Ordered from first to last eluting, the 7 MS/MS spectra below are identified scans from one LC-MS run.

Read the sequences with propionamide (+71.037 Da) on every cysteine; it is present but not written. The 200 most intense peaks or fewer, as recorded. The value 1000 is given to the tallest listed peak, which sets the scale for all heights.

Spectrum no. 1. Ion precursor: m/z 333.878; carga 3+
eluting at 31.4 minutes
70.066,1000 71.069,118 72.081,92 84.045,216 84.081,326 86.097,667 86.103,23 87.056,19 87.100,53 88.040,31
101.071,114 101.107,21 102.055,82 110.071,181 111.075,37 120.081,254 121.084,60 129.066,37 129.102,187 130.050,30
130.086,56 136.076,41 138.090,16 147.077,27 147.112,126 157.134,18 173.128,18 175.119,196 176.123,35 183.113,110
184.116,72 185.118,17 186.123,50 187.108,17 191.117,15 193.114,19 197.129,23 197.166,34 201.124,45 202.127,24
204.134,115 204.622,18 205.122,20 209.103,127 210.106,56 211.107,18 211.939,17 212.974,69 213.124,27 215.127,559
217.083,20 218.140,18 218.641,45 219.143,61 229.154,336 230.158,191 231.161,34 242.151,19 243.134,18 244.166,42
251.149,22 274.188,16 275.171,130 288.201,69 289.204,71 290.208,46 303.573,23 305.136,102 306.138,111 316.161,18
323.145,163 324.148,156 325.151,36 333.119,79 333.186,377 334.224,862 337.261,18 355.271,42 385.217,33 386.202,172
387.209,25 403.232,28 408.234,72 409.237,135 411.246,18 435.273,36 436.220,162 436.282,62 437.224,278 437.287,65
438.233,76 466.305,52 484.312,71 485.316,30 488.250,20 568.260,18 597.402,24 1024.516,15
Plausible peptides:
#1 KLIELQAGK - 99%
Interpreted peaks:
84.045	immonium E-H2O
84.081	immonium K-NH3
86.097	immonium L/I
87.100	immonium L/I 13C
101.071	immonium Q
101.107	a1
102.055	immonium E
129.102	y1-H2O
130.086	y1-NH3
138.090	y3 2+
147.112	y1
186.123	y2-H2O
187.108	y2-NH3
204.134	y2
275.171	y3
337.261	b3-H2O
355.271	b3
385.217	y4-H2O
386.202	y4-NH3
403.232	y4
466.305	b4-H2O
484.312	b4
485.316	b4 13C
597.402	b5

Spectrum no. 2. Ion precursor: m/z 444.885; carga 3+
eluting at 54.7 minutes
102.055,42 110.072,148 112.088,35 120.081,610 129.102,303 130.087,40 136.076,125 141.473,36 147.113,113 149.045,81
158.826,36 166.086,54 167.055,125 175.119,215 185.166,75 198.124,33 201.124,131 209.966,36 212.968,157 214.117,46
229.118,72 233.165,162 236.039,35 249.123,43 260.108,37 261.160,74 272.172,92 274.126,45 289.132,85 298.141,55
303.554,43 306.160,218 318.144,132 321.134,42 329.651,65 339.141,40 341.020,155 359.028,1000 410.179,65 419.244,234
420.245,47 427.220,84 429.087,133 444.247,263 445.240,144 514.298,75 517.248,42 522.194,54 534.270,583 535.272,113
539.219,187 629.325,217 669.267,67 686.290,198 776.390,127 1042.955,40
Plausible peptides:
#1 NSHAEFLDIMR - 99%
Interpreted peaks:
102.055	immonium E
110.072	immonium H
112.088	immonium R-NH3
120.081	immonium F
175.119	y1
201.124	internal LD-CO
229.118	internal LD
233.165	internal FL-CO
261.160	internal FL
289.132	y2-NH3
306.160	y2
321.134	b3-H2O
339.141	b3
410.179	b4
419.244	y3
420.245	y3 13C
517.248	y4-NH3
522.194	b5-NH3
534.270	y4
535.272	y4 13C
539.219	b5
669.267	b6-NH3
686.290	b6

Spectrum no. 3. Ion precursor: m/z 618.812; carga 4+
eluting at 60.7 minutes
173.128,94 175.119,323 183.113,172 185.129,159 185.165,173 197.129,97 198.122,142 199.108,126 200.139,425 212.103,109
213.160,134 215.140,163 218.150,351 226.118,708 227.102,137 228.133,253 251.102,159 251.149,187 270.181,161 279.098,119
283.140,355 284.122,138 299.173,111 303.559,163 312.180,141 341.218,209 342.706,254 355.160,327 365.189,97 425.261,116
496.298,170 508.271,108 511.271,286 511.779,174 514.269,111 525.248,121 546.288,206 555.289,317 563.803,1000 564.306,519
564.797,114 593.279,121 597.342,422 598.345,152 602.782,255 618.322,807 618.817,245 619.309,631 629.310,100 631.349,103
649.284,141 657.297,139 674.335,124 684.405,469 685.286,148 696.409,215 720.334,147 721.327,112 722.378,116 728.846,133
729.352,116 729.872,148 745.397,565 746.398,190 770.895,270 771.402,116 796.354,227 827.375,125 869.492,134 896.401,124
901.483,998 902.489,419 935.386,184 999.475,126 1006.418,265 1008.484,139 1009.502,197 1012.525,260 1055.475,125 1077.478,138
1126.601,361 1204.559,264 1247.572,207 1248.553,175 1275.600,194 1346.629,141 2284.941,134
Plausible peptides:
#1 VGIYSPHTAYDAAPQGVNNWLAK - 90%
Interpreted peaks:
200.139	y2-H2O
218.150	y2
270.181	b3
283.140	internal PQG
355.160	internal DAAP
555.289	y10-NH3 2+
563.803	y10 2+
564.306	y10 2+ 13C
602.782	b11 2+
631.349	y5
745.397	y6
746.398	y6 13C
901.483	y8
902.489	y8 13C
1012.525	y9-NH3
1126.601	y10
1204.559	b11
1275.600	b12
1346.629	b13

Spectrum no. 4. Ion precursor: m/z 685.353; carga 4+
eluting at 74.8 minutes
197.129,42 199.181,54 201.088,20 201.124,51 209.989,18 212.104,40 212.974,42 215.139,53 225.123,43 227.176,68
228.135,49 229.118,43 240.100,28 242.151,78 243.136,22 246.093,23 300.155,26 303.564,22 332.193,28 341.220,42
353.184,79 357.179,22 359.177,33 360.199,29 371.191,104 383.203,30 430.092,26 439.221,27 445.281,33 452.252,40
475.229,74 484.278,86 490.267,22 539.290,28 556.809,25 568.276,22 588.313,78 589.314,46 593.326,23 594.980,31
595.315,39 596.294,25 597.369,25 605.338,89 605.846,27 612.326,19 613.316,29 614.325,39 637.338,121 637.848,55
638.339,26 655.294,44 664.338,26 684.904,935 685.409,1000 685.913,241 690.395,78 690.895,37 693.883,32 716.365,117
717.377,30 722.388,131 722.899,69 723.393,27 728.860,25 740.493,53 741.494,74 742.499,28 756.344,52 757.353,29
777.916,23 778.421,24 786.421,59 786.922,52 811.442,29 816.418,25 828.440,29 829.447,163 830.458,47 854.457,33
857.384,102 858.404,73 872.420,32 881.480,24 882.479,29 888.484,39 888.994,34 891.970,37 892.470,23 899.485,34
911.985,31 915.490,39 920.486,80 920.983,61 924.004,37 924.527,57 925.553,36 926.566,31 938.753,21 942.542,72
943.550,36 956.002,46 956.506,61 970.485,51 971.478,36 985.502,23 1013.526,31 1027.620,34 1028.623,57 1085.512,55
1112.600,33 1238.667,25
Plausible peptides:
#1 EIQVCALAGPNQGIAEILM[+15.9949]NRPSAR - 90%
Interpreted peaks:
215.139	a2
225.123	b2-H2O
242.151	internal LAG
243.136	b2
341.220	internal IQV
353.184	b3-H2O
359.177	internal CAL
371.191	b3
452.252	b4-H2O
594.980	y16 3+
595.315	y16 3+ 13C
605.338	y11-CH4SO 2+
637.338	y11 2+
690.395	y13-CH4SO 2+
690.895	y13-CH4SO 2+ 13C
693.883	y12 2+
722.388	y13 2+
777.916	y14-NH3 2+
778.421	y14-NH3 2+ 13C
786.421	y14 2+
786.922	y14 2+ 13C
828.440	b7
888.484	y17-CH4SO 2+
891.970	y16 2+
892.470	y16 2+ 13C
899.485	b8
911.985	y17-NH3 2+
920.486	y17 2+
920.983	y17 2+ 13C
924.004	y18-CH4SO 2+
956.002	y18 2+
956.506	b9
Further peaks fit a co-eluting peptide: ILTATVDNANVLLQIDNAR [z=3] - b2 227.176, y3 360.199, y4 475.229, y5 588.313, y8 942.542, b10 1013.526, b11 1112.600

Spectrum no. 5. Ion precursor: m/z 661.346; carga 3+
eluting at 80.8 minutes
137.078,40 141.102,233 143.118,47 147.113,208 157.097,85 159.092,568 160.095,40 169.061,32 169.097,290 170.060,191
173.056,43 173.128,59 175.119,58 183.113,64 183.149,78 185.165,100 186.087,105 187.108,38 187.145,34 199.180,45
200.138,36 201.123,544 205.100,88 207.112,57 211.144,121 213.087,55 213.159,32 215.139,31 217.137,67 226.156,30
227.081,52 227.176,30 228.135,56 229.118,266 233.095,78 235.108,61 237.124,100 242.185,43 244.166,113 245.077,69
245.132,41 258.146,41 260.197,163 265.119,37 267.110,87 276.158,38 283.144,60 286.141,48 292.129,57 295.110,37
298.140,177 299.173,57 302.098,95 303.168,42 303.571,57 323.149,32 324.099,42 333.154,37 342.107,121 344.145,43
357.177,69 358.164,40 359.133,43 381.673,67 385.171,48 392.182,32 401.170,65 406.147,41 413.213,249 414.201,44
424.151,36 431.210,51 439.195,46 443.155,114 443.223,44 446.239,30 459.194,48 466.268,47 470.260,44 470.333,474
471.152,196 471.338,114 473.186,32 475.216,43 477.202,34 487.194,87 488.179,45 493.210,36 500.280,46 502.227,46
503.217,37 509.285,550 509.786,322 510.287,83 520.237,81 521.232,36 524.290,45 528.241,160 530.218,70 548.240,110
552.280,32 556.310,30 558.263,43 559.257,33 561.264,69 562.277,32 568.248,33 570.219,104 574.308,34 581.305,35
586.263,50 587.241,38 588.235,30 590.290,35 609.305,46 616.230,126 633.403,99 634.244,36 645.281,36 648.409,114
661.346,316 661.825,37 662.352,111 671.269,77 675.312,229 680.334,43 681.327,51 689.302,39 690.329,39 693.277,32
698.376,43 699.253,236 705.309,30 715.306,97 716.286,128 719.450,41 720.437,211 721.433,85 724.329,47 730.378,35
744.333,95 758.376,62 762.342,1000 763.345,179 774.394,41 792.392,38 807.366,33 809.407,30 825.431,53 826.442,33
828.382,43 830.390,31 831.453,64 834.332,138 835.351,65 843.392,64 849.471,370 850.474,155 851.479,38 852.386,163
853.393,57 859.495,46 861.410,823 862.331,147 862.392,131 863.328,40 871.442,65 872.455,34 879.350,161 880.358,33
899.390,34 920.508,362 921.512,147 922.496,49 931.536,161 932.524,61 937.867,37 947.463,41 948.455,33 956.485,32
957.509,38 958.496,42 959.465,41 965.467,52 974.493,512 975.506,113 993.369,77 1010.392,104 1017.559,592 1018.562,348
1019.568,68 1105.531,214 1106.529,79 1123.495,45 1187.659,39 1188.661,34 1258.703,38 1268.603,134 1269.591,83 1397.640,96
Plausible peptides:
#1 DLGQFYAGLPAESYPIIK - 99%
Interpreted peaks:
147.113	y1
187.145	y3 2+
201.123	a2
229.118	b2
242.185	y2-H2O
258.146	a3
260.197	y2
286.141	b3
292.129	internal YAG
298.140	internal PAE
299.173	internal LGQ
333.154	internal GQF
385.171	internal PAES
414.201	b4
439.195	internal QFY
446.239	internal LGQF
470.333	y4
471.338	y4 13C
500.280	y9-H2O 2+
509.285	y9 2+
509.786	y9 2+ 13C
510.287	y9 2+ 13C2
561.264	b5
633.403	y5
661.346	prec 3+
720.437	y6
724.329	b6
831.453	y7-H2O
849.471	y7
850.474	y7 13C
851.479	y7 13C2
852.386	b8
853.393	b8 13C
920.508	y8
921.512	y8 13C
947.463	b9-H2O
948.455	b9-NH3
965.467	b9
1017.559	y9
1018.562	y9 13C
1019.568	y9 13C2
1187.659	y11
1188.661	y11 13C
1258.703	y12
Further peaks fit a co-eluting peptide: WGDEVEYMLVSFDHEK [z=3] - y2 276.158, b3 359.133, y3 413.213, b4 488.179, y4 528.241, b5 587.241, y5 675.312, b6 716.286, y6 762.342, y7 861.410, b7 879.350, y8 974.493, b8 1010.392, y9 1105.531, y10 1268.603, y11 1397.640

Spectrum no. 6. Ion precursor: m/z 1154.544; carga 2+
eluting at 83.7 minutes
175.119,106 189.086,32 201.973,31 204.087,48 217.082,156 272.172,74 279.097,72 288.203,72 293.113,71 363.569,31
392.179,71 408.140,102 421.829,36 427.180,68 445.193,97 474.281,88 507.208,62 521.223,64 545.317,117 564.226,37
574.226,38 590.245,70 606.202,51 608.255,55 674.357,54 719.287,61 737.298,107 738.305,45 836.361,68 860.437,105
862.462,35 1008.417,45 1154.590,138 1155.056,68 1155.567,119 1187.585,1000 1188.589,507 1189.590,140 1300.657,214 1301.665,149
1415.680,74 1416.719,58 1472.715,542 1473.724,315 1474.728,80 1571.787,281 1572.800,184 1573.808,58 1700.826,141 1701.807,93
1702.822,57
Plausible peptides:
#1 SEIDYEVGDIPTEWEAWIR - 99%
Interpreted peaks:
175.119	y1
189.086	a2
217.082	b2
279.097	internal DY
288.203	y2
293.113	internal YE
392.179	internal IDY
408.140	internal DYE
427.180	b4-H2O
445.193	b4
474.281	y3
507.208	internal DYEV
521.223	internal EIDY
545.317	y4
590.245	b5-H2O
608.255	b5
674.357	y5
719.287	b6-H2O
737.298	b6
738.305	b6 13C
836.361	b7
860.437	y6
1008.417	b9
1187.585	y9
1188.589	y9 13C
1189.590	y9 13C2
1300.657	y10
1301.665	y10 13C
1415.680	y11
1472.715	y12
1473.724	y12 13C
1474.728	y12 13C2
1571.787	y13
1572.800	y13 13C
1573.808	y13 13C2
1700.826	y14

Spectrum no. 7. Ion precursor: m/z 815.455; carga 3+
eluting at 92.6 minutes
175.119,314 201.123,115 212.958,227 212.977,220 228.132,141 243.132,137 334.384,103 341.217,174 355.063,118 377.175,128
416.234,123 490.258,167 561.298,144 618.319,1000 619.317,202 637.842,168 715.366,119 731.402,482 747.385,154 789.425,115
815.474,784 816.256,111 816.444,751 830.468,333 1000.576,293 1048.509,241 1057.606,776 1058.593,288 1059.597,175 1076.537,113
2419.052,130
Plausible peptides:
#1 ELAQSIFMAGILIGGLVLGALSDR - 99%
Interpreted peaks:
175.119	y1
201.123	internal SI
228.132	internal IGG
243.132	b2
341.217	internal LIGG
377.175	y3
490.258	y4
561.298	y5
618.319	y6
619.317	y6 13C
731.402	y7
830.468	y8
1000.576	y10
1048.509	b10
1057.606	y11

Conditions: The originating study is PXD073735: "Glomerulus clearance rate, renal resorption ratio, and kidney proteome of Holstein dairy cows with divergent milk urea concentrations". Source organism: Bos taurus. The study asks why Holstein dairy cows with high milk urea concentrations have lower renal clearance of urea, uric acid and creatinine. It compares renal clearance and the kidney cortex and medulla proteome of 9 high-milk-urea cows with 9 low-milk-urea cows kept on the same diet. Sample details: strain: German Holstein; material: kidney cortex and medulla; medium: total mixed ration, 15% crude protein. The peptides result from digestion with trypsin. Analysis was carried out on Q Exactive HF.